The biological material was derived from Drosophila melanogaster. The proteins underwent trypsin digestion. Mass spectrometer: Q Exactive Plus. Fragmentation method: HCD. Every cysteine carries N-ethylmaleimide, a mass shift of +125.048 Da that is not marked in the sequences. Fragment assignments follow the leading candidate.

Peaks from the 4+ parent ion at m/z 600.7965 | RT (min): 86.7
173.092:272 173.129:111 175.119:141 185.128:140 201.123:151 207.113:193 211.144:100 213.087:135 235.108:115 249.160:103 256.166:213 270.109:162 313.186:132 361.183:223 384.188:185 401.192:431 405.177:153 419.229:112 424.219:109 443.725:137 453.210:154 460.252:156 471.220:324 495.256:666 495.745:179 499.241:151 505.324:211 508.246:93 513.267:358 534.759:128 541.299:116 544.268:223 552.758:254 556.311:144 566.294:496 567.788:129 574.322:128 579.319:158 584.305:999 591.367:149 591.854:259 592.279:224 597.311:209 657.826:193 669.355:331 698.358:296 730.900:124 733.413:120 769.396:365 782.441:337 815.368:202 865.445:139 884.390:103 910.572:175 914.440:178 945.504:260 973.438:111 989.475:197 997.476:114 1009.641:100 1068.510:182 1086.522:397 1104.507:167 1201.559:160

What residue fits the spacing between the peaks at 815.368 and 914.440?
The difference is 99.072, which corresponds to valine (V), residue mass 99.068.

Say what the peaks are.
175.119 = y(1); 361.183 = y(3); 460.252 = y(4); 597.311 = y(5); 698.358 = y(6); 769.396 = y(7); 989.475 = y(9); 1104.507 = y(10); 552.758 = y(10)++; 1201.559 = y(11); 401.192 = y(11)+++; 657.826 = y(12)++; 201.123 = b(2); 815.368 = b(7); 914.440 = b(8); 508.246 = b(9)++; 1086.522 = b(10); 592.279 = y(11)-H2O++; 997.476 = b(9)-H2O; 499.241 = b(9)-H2O++; 1068.510 = b(10)-H2O; 534.759 = b(10)-H2O++; 173.129 = a(2); 270.109 = int PDG; 419.229 = int FVTA

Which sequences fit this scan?
1) LSQSHDFVTALPDGYATHVGER	firm